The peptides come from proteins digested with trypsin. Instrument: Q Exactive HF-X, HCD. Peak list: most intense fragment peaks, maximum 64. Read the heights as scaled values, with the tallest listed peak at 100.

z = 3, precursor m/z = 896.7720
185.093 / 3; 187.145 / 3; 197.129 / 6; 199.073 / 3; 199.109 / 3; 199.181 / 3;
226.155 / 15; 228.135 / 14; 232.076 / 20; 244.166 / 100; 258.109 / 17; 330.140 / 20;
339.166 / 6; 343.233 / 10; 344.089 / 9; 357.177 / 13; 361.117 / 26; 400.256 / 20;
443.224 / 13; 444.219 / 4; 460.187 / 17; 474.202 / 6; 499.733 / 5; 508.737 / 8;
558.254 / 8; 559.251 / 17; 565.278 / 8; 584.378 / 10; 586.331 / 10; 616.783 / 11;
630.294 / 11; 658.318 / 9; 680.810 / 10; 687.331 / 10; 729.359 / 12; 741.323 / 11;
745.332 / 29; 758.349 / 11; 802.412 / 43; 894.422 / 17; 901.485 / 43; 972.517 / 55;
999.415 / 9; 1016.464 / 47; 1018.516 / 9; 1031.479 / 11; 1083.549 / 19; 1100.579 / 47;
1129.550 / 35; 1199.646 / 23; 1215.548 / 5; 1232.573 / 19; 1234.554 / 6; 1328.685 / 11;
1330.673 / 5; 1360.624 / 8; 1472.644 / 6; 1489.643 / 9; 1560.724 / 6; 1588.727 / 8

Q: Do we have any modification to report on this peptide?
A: Modifications to report: none.

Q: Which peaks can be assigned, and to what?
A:
internal VP	197.129
y2-H2O	226.155
internal VQ	228.135
internal CQ	232.076
y2	244.166
internal QE	258.109
b3	330.140
y3	343.233
internal QLD	357.177
internal CQE	361.117
y4	400.256
b4	443.224
b8^2+	444.219
internal CQEV	460.187
internal EICQ	474.202
b9-H2O^2+	499.733
b9^2+	508.737
b5	558.254
b10^2+	565.278
y6	584.378
b11^2+	616.783
b12^2+	680.810
b13^2+	745.332
y8	802.412
b16^2+	894.422
y9	901.485
y10	972.517
b9	1016.464
y11-NH3	1083.549
y11	1100.579
b10	1129.550
y12	1199.646
b11-NH3	1215.548
b11	1232.573
y13	1328.685
b12	1360.624
b13-NH3	1472.644
b13	1489.643
a14	1560.724
b14	1588.727

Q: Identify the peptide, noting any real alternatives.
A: NSQLDKNSEICQEVQAVCDALGVPK
How sure: 0.99

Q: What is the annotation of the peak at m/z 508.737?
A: At m/z 508.737 the ion is b9^2+, which denotes the first 9 residues (NSQLDKNSE), charge 2+.

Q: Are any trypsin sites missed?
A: No cut occurred after K6, so the count is 1.